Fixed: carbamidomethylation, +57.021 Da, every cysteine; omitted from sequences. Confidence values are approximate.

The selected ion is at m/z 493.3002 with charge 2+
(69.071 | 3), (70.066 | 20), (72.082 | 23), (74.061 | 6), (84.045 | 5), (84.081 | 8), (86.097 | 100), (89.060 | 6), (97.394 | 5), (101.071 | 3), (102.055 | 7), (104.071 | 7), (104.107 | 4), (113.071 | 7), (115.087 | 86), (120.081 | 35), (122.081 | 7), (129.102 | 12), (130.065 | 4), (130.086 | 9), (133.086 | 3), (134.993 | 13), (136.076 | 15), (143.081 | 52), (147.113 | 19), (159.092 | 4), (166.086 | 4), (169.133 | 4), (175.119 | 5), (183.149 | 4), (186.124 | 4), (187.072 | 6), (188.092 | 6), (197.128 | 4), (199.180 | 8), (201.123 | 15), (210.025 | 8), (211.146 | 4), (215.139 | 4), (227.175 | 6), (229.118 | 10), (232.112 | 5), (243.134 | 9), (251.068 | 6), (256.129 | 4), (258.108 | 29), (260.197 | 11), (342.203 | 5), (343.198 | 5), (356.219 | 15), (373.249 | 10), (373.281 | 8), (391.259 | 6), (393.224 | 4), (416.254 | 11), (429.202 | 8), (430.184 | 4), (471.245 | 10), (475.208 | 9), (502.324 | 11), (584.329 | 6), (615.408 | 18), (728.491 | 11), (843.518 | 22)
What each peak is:
147.113 y1
260.197 y2
373.281 y3
502.324 y4
615.408 y5
728.491 y6
843.518 y7
143.081 b2
258.108 b3
129.102 y1-H2O
130.086 y1-NH3
115.087 a2
187.072 int. AD
199.180 int. LL-CO
201.123 int. DL-CO
215.139 int. LE-CO
227.175 int. LL
229.118 int. DL
243.134 int. LE
342.203 int. DLL
356.219 int. LLE
471.245 int. DLLE
84.045 immonium E-H2O
84.081 immonium K-NH3
86.097 immonium L/I
102.055 immonium E
Match: AADLLELLK, 0.99
Mods: none; Chemical formula: C45H80N10O14; Monoisotopic mass: 984.5855 Da; Intensity explained: 63%; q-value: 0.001; From protein: phosphoglucomutase (alpha-D-glucose-1,6-bisphosphate-dependent) (PLOB_00037735, A0ABN8P624); Protein positions: 270-278; Organism: Porites lobata; Precursor neutral mass: 984.586 Da; Peptide ends: one end was not made by the enzyme; Order not fixed by the main ion series: none

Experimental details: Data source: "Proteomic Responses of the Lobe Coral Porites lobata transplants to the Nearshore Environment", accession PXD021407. Taxonomy: Porites lobata. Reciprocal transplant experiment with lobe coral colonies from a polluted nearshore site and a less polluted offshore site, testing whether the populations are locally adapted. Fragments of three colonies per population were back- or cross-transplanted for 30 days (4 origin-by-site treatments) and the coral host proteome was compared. Recorded for this sample: material: coral fragment; extract: host S9 post-mitochondrial protein fraction, tryptic digest. Digestion enzyme: trypsin. Acquired on Q Exactive with HCD.